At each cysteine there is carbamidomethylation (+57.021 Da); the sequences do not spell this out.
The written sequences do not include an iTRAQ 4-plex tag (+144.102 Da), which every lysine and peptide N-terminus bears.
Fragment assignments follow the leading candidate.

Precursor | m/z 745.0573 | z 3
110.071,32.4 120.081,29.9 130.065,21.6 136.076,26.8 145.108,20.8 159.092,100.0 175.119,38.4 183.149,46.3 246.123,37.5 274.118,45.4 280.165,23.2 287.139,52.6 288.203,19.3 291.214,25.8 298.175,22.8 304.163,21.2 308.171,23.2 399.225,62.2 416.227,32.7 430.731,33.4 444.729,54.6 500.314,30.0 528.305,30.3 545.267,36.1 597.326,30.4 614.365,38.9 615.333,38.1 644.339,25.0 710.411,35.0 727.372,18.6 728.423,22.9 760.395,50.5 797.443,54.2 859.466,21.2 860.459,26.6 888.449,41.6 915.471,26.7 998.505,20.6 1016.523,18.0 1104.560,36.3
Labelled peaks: y(1) +R = 175.119, y(2) +E = 304.163, y(6) = 760.395, y(7) +V = 859.466, y(10) +GST = 1104.560, b(4) = 614.365, b(6) +WD = 915.471, b(7) +T = 1016.523, y(2)-NH3 = 287.139, b(7)-H2O = 998.505, W immonium = 159.092, tag ion = 145.108
Ranking:
  LLENWDTLGSTVSQLQER (firm)
Modifications: only the fixed ones; Chemical formula: C94[13C]3H157N26[15N]O33; Theoretical neutral mass: 2232.1508 Da; Precursor mass error: -0.3 ppm; Species: Mus musculus

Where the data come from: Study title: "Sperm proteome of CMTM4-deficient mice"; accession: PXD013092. This sample is of Mus musculus origin. Conditions of this sample: material: sperm; itraq mix: Cmtm4 knockout and wild type. The protease here was trypsin. Instrument of acquisition: Q Exactive.